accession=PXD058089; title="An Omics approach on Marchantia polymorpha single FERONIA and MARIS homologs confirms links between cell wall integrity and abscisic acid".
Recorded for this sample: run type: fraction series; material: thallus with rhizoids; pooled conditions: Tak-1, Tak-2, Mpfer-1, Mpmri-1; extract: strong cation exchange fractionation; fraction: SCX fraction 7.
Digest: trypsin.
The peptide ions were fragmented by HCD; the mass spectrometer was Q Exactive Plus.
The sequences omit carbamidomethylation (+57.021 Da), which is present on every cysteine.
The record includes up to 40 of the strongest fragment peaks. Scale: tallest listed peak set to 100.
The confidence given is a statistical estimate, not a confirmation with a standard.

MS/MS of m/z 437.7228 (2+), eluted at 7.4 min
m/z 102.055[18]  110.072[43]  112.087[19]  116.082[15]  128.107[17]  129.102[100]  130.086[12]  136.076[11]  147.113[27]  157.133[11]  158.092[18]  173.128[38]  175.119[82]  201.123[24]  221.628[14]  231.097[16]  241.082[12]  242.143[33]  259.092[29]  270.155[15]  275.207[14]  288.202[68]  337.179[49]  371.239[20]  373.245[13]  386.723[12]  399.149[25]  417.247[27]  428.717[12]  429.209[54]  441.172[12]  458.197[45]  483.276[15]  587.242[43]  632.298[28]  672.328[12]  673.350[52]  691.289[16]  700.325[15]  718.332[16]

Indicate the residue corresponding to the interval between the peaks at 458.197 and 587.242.
Here the gap is 129.045, a match for glutamate (E) with its residue mass of 129.043.

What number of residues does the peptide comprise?
7 amino acid residues.

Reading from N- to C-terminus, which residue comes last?
R, that is, arginine.

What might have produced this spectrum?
{"RGEDELR": "99%"}

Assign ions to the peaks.
immonium E 102.055, immonium R-NH3 112.087, y1-NH3 158.092, y1 175.119, y2 288.202, y3 417.247, prec-H2O++ 428.717, prec-NH3++ 429.209, b4-NH3 441.172, b4 458.197, b5 587.242, a6 672.328, b6 700.325, y6 718.332

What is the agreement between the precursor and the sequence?
Referenced to the computed m/z of 437.7225, the error is +0.7 ppm.

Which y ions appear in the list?
y1, y2, y3 and y6.